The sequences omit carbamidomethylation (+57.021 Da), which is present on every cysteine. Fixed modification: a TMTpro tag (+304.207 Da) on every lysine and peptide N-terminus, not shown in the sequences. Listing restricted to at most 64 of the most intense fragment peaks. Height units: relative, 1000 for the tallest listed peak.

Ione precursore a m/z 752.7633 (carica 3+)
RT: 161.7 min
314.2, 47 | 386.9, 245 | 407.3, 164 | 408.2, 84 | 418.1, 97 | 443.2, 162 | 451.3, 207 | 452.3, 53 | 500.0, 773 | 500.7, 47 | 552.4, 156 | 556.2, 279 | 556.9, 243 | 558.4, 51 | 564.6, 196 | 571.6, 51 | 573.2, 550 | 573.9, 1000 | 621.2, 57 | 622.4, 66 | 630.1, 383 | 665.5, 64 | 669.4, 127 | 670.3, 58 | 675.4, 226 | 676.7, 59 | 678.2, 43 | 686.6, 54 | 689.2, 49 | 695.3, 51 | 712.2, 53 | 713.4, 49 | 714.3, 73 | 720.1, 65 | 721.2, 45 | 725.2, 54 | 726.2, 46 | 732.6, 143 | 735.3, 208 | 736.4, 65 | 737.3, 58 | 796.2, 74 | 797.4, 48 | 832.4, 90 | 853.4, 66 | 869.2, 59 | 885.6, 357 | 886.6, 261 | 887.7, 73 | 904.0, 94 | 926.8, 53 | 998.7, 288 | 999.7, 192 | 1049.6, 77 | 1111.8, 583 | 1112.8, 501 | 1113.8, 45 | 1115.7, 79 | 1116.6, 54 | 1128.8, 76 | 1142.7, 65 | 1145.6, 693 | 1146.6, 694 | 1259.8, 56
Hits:
1. VGVDPLIIPTDYW(+31.99)K | 0.90
Formula: C94[13C]14H168N18[15N]4O29; Theoretical neutral mass: 2255.2699 Da; Precursor mass error: -0.8 ppm; Cleavages seen: 8 of 13; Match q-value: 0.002; Organism: Homo sapiens; Order taken from the database: V1-D4, P9-D11
Fragment assignments: 386.9 b5++ | 443.2 b2-H2O+ or b6++ | 451.3 y1+ | 452.3 y1+ isotope | 500.0 b7++ | 556.2 b8++ | 573.2 y6++ | 630.1 y7++ | 669.4 y2+ | 670.3 y2+ isotope | 675.4 b4+ | 686.6 y8++ | 832.4 y3+ | 885.6 b6+ | 886.6 b6+ isotope | 998.7 b7+ | 999.7 b7+ isotope | 1111.8 b8+ | 1112.8 b8+ isotope | 1145.6 y6+

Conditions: Species sampled: Homo sapiens. Conditions of this sample: strain: HEK293T; material: cell lysate, soluble fraction after heating; treatment: thermal gradient 42-62 °C (PISA); fraction: 2. The proteins had been digested by trypsin. Which instrument and fragmentation? Orbitrap Eclipse and CID. Low-resolution MS/MS; allow 0.5 m/z on fragment masses.